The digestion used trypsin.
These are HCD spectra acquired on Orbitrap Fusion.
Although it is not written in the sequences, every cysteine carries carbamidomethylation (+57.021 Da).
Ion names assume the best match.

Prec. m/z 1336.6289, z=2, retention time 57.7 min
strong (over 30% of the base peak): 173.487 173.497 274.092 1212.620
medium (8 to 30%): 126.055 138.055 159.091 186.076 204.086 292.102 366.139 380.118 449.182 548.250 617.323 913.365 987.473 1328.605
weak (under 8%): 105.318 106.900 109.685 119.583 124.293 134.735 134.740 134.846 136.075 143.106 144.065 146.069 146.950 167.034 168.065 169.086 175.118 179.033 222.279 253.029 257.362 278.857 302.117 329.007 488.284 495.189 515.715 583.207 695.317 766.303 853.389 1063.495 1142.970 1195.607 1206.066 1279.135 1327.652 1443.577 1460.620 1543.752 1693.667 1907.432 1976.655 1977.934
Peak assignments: 136.075 [Y immonium], 159.091 [W immonium], 175.118 [y1], 449.182 [b3], 488.284 [y4], 548.250 [b4], 617.323 [y5], 695.317 [b5], 853.389 [b7], 987.473 [y9], 1195.607 [y11-NH3], 1212.620 [y11], 1327.652 [y12], 1443.577 [b12-NH3], 1460.620 [b12], 1977.934 [y18]
Peptide call: DFWVFGTNYTNDPKPGTDEALER, highly likely
Calculated monoisotopic mass: 2671.2191 Da
Precursor mass error: +9.0 ppm
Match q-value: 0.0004
Precursor neutral mass: 2671.243 Da
Order not shown by the fragments: D1-W3, G6-T7, N8-N11, P13-K14, P15-D18, A20-E22